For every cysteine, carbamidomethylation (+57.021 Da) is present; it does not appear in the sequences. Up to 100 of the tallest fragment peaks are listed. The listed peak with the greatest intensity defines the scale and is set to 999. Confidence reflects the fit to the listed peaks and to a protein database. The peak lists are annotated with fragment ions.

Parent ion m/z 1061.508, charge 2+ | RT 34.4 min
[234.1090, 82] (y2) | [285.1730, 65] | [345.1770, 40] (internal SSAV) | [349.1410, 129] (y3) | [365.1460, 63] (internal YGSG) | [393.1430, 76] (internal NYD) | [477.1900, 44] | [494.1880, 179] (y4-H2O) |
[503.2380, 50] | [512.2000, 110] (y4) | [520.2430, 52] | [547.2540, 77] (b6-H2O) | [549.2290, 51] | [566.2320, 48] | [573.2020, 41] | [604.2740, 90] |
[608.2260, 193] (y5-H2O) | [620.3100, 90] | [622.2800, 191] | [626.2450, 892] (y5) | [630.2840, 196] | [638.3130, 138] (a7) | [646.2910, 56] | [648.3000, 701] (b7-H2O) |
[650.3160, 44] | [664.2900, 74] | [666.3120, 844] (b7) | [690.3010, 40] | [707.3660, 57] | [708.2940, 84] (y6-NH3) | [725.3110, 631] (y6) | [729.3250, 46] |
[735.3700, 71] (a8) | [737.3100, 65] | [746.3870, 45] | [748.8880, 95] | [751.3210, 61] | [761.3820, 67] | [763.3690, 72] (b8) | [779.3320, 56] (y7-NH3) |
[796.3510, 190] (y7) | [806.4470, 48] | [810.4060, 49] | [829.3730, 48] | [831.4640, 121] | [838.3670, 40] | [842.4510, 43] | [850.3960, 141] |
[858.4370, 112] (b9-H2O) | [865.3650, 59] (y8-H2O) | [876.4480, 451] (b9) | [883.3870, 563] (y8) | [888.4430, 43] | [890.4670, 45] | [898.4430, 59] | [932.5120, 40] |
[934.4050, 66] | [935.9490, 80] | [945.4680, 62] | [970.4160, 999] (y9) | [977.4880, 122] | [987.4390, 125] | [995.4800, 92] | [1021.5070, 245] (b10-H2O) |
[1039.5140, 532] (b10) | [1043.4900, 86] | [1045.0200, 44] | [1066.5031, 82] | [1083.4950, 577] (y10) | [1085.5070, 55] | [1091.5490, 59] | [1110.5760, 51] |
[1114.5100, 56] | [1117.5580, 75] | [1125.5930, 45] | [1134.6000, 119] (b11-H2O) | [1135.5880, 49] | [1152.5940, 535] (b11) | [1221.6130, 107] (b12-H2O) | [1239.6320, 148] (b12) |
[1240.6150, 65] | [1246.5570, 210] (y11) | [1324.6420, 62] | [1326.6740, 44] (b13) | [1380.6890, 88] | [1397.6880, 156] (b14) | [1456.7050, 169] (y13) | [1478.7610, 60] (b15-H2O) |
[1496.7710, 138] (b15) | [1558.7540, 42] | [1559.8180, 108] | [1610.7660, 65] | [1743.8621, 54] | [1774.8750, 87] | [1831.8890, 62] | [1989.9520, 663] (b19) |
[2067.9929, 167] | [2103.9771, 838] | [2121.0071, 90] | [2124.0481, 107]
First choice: VYGSGTTPLYLSSAVNYDTN
Conf.: secure
Elemental formula: C94H140N22O34
Monoisotopic mass: 2120.9902 Da
Intensity explained: 67%
From protein: Uncharacterized protein (AM587_10004340, A0A0W8CW84)
Protein's organism: Phytophthora nicotianae

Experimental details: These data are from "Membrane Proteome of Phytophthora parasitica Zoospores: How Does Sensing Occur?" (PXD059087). This one is from Phytophthora nicotianae. Digestion protease: trypsin. Acquisition was done on timsTOF Pro.